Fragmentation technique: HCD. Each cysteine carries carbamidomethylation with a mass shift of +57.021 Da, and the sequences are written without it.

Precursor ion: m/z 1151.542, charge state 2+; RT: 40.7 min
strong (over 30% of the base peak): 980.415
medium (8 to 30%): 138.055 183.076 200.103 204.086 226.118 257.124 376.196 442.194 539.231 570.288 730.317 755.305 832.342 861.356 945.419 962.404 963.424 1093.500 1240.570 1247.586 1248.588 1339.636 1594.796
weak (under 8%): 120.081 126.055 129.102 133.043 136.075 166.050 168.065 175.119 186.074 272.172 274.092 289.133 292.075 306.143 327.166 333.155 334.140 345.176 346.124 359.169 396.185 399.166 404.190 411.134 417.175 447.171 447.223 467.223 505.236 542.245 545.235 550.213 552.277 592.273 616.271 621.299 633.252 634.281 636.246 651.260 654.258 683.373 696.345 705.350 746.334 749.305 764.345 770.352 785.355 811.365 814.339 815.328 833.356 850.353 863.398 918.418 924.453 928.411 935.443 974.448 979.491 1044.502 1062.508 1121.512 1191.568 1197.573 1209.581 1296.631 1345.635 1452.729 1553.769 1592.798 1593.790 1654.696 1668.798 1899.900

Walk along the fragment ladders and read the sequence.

Precursor m/z 1151.542 at 2+ works out to 2301.069 Da neutral mass.

y series, read from the C-terminus, starting from water plus a proton (19.018):
y? 411.134: +392.116 = a stretch of undetermined residues
y? 539.231: +128.097 = K
y? 654.258: +115.027 = D
y? 755.305: +101.047 = T
y? 980.415: +225.110 = tentatively P + Q, order unknown
y? 1093.500: +113.085 = L/I
y? 1240.570: +147.070 = F
y? 1339.636: +99.066 = V
y? 1452.729: +113.093 = L/I
y? 1553.769: +101.040 = T
y? 1668.798: +115.029 = D
Gap from the last y ion to MH+: 633.28 = a stretch of undetermined residues

Reading from the N-terminal end, the b series starts at a proton (1.007):
b2 200.103: +199.096 = tentatively A + Q, order unknown
b3 257.124: +57.021 = G
b4 404.190: +147.066 = F
b5 505.236: +101.046 = T
b6 634.281: +129.045 = E
b7 749.305: +115.024 = D
b8 850.353: +101.048 = T
b10 1062.508: +212.155 = tentatively L/I + V, order unknown
b11 1209.581: +147.073 = F

What the steps support is {199.096}GFTEDTLVFL{225.110}TDK{392.116}; they leave the rest open. Any L could be I.

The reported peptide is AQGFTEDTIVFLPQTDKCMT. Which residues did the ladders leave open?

AQ accounts for the 199.096 gap (calc. 199.096).
PQ accounts for the 225.110 gap (calc. 225.111).
C[+57.0215]MT accounts for the 392.116 gap (calc. 392.119).
The peptide's calculated mass is 2301.066 Da.

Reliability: firm, 99%
Peaks accounted for: 980.42 y8+ | 200.10 b2+ | 570.29 internal PQTDK | 1093.50 y9+ | 257.12 b3+ | 1240.57 y10+ | 442.19 internal PQTD | 1339.64 y11+ | 755.31 y6+ | 539.23 y4+ | 226.12 internal PQ | 945.42 b9-H2O+ | 962.40 y8-H2O+ | 183.08 b2-NH3+ | 376.20 a4+ | 730.32 internal PQTDKC | 832.34 b8-H2O+ | 654.26 y5+ | 346.12 internal TED | 327.17 internal PQT | 120.08 imm(F) | 1062.51 b10+ | 850.35 b8+ | 411.13 y3+ | 292.08 internal CM | 1553.77 y13+ | 1452.73 y12+ | 345.18 internal TDK | 749.31 b7+ | 333.16 internal QGF | 306.14 internal GFT | 1044.50 b10-H2O+ | 634.28 b6+ | 404.19 b4+ | 1668.80 y14+ | 636.25 y5-H2O+ | 133.04 imm(C(cam)) | 447.17 internal TEDT | 289.13 internal KC | 616.27 b6-H2O+ | 1191.57 b11-H2O+ | 1209.58 b11+ | 505.24 b5+